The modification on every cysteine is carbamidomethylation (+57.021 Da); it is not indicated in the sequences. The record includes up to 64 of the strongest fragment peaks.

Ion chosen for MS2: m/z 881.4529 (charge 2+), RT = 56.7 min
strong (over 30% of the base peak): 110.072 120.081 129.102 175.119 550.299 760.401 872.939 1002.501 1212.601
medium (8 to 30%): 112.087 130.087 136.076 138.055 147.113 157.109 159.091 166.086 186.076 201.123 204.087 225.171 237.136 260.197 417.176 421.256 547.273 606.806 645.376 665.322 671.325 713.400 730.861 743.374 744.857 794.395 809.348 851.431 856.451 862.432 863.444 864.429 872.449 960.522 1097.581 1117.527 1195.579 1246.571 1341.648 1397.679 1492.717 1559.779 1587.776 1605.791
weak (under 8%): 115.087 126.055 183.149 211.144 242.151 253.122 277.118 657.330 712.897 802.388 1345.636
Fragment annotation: 175.12 is y1 +R, 421.26 is y3 +FV, 550.30 is y4 +E, 665.32 is y5 +D, 802.39 is y6 +H, 1002.50 is y8 +SI, 1117.53 is y9 +D, 1246.57 is y10 +E, 1345.64 is y11 +V, 1492.72 is y12 +F, 1605.79 is y13 +L, 645.38 is b5, 760.40 is b6 +D, 960.52 is b8 +SI, 1097.58 is b9 +H, 1212.60 is b10 +D, 606.81 is b10++, 1341.65 is b11 +E, 671.33 is b11++, 744.86 is b12++ +F, 1587.78 is b13 +V, 794.40 is b13++, 157.11 is y1-H2O, 743.37 is b6-NH3, 1195.58 is b10-NH3, 1559.78 is a13, 872.45 is precursor-H2O++, 872.94 is precursor-NH3++, 201.12 is SI internal, 277.12 is EF internal, 110.07 is H immonium, 112.09 is R-NH3 immonium, 120.08 is F immonium
Interpretation: RLFVEDSIHDEFVR (prob. 0.99)
Chemical formula: C79H120N22O24; Explained intensity: 68%; Protein's organism: Homo sapiens; Observed mass: 1760.891 Da

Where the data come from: Species: Homo sapiens. Sample conditions: material: liver tissue; method: LC-MS/MS, Q Exactive HF. Precursor fragmentation: HCD.